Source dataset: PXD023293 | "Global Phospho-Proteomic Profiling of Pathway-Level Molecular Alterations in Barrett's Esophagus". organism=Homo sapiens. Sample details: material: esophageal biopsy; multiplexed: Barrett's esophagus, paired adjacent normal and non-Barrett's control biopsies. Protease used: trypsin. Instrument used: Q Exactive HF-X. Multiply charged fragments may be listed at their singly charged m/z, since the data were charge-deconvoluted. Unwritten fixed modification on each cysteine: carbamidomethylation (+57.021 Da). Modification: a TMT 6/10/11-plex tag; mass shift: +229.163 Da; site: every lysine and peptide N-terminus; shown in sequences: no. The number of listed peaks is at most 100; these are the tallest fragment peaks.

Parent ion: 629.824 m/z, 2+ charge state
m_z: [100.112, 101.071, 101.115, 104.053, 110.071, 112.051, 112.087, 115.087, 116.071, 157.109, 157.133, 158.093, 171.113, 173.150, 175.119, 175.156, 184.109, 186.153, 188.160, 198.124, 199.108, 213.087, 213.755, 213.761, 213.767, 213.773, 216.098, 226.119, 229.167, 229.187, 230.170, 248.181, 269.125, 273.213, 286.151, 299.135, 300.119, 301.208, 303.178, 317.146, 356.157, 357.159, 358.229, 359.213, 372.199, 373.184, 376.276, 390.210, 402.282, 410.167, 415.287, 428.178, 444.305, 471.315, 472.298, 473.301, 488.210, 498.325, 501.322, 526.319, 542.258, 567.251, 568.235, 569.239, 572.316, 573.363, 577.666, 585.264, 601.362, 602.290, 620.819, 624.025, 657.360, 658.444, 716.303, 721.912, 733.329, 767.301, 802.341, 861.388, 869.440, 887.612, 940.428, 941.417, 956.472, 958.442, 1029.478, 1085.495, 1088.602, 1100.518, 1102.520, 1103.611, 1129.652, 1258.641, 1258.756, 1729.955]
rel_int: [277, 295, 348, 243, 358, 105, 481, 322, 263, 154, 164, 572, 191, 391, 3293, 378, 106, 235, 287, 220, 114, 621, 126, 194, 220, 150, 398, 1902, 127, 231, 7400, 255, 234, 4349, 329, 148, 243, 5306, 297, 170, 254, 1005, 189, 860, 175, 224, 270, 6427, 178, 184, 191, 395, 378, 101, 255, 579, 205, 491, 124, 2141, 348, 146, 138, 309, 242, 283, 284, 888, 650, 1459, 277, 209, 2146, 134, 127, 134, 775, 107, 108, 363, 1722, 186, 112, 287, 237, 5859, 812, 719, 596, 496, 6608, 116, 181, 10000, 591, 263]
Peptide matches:
1) APQMPDSQR, 99%
Monoisotopic mass: 1257.6339 Da; Share of listed intensity explained: 73%; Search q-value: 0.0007; Species: Homo sapiens; Neutral mass: 1257.633 Da
Peak labels: {"101.07": "immonium Q", "104.05": "immonium M", "112.09": "immonium R-NH3", "157.11": "y1-H2O+", "158.09": "y1-NH3+", "175.12": "y1+", "198.12": "int PQ-CO", "213.09": "int PD", "216.10": "int SQ", "226.12": "int PQ", "230.17": "intact tag", "273.21": "a1+", "286.15": "y2-NH3+", "300.12": "int PDS", "301.21": "b1+", "303.18": "y2+", "357.16": "int PQM", "372.20": "y3-H2O+", "373.18": "y3-NH3+", "390.21": "y3+", "428.18": "int PDSQ", "488.21": "y4-NH3+", "498.33": "a3+", "526.32": "b3+", "569.24": "int PQMPD", "585.26": "y5-NH3+", "602.29": "y5+", "620.82": "precursor-H2O++", "657.36": "b4+", "716.30": "y6-NH3+", "733.33": "y6+", "861.39": "y7+", "869.44": "b6+", "940.43": "y8-H2O+", "941.42": "y8-NH3+", "956.47": "b7+", "958.44": "y8+", "1258.64": "precursor+"}